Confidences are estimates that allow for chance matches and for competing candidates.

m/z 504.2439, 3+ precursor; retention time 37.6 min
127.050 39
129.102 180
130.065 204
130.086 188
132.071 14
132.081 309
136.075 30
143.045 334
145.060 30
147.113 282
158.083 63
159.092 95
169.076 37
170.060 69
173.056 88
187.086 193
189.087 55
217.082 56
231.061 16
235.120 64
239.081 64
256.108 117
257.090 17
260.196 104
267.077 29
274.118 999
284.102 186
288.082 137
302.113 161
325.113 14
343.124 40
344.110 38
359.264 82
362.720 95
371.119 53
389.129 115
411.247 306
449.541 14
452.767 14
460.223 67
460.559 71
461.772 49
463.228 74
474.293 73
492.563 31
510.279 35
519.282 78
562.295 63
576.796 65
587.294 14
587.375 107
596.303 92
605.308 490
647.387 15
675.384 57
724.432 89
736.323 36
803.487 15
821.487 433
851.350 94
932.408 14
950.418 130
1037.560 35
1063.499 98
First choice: DWGDDTPHLDVLK
Confidence: confident
Theoretical neutral mass: 1509.7100 Da; Cleavages seen: 11 of 12; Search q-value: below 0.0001; Protein match: 40S ribosomal protein S12 (NEZAVI_LOCUS9697, A0A9P0HEM0); Position in protein: 115-127; Measured neutral mass: 1509.710 Da
Fragment ions: y1+ +K at 147.11 | y2+ +L at 260.20 | y3+ +V at 359.26 | y4+ +D at 474.29 | y5+ +L at 587.38 | y6+ +H at 724.43 | y6++ at 362.72 | y7+ +P at 821.49 | y7++ at 411.25 | y8++ +T at 461.77 | y9+ +D at 1037.56 | y9++ at 519.28 | y10++ +D at 576.80 | y11++ +G at 605.31 | b2+ +DW at 302.11 | y1-H2O+ at 129.10 | y1-NH3+ at 130.09 | y8-H2O++ at 452.77 | y9-H2O++ at 510.28 | y11-H2O++ at 596.30 | b2-H2O+ at 284.10 | a2+ at 274.12 | internal GD-CO at 145.06 | internal GD at 173.06 | internal DT-CO at 189.09 | internal DT at 217.08 | internal DD at 231.06 | internal PH at 235.12 | internal GDD at 288.08 | internal GDDT at 389.13 | internal PHLD at 463.23 | internal PHLDV at 562.30 | internal PHLDVL at 675.38 | imm. W at 159.09

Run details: Sample organism: Nezara viridula. The sample: material: salivary glands; sex and stage: mature female; extract: soluble protein extract, trypsin digest. Protease for the digest: trypsin. Analysis was carried out on Q Exactive Plus.